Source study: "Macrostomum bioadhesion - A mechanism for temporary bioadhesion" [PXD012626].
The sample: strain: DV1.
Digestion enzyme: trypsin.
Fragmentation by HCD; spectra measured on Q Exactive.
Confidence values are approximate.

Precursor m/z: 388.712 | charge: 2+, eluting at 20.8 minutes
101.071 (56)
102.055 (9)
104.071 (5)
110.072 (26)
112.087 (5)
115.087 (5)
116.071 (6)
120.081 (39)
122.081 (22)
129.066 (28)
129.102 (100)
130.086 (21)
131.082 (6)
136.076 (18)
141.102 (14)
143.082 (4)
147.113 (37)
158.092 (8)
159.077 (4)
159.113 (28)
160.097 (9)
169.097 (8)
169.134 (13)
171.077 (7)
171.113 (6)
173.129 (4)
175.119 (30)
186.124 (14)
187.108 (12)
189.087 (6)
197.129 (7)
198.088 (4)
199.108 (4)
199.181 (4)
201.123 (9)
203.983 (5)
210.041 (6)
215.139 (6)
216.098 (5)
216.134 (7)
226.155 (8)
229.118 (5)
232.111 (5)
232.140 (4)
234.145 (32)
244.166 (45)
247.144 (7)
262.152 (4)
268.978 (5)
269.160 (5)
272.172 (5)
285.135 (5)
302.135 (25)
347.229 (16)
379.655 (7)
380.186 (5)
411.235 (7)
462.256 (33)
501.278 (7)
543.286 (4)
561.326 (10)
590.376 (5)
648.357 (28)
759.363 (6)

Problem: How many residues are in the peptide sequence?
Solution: Its length is 8 residues.

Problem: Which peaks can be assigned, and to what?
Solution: 101.071 (a2), 129.066 (b2), 129.102 (y1-H2O), 130.086 (y1-NH3), 147.113 (y1), 198.088 (b3-H2O), 216.098 (b3), 216.134 (y2-H2O), 234.145 (y2), 302.135 (SVD internal), 347.229 (y3), 462.256 (y4), 561.326 (y5), 648.357 (y6)

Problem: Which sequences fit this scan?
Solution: GASVDLSK, probability 99%

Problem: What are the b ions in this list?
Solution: b2 and b3.

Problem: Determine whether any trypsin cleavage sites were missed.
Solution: Missed sites: 0.